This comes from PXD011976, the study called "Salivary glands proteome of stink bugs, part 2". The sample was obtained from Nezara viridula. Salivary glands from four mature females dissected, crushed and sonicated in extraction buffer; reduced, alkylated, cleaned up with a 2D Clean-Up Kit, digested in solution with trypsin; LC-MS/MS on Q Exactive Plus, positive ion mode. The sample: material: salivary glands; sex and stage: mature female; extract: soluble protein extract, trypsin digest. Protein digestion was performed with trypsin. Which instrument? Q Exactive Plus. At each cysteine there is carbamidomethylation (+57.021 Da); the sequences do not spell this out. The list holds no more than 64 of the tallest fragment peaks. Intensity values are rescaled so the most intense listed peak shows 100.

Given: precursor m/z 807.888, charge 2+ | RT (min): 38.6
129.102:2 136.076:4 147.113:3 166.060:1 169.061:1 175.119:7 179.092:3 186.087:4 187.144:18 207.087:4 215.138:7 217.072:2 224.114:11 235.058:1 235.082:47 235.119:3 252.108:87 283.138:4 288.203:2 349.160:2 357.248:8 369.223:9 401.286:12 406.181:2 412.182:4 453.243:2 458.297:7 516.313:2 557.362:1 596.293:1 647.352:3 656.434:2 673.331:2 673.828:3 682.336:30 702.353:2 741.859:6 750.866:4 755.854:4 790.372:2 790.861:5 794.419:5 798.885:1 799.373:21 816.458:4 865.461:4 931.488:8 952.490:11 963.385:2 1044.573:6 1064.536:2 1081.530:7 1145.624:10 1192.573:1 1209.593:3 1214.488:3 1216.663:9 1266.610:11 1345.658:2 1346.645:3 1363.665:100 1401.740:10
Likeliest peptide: NHPGQESAFMDILR
How sure: 0.99
Modified residues: none | Chemical formula: C69H107N21O22S | Monoisotopic mass: 1613.7620 Da | Backbone bonds with an ion: 13 of 13 | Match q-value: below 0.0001 | Protein match: Neuropeptide (NEZAVI_LOCUS7024, A0A9P0MK92) | Protein positions: 50-63 | Organism: Nezara viridula
Ions assigned: 175.12: y1, 186.09: GQ internal, 224.11: a2, 235.08: b2-NH3, 235.12: HP internal, 252.11: b2, 283.14: PGQ internal, 288.20: y2, 349.16: b3, 401.29: y3, 406.18: b4, 412.18: PGQE internal, 516.31: y4, 596.29: y10-H2O^2, 647.35: y5, 673.33: y12-H2O^2, 673.83: y12-NH3^2, 682.34: y12^2, 741.86: y13-H2O^2, 750.87: y13^2, 794.42: y6, 798.89: precursor-H2O^2, 799.37: precursor-NH3^2, 865.46: y7, 952.49: y8, 1081.53: y9, 1192.57: y10-NH3, 1209.59: y10, 1214.49: b11, 1266.61: y11, 1345.66: y12-H2O, 1346.65: y12-NH3, 1363.67: y12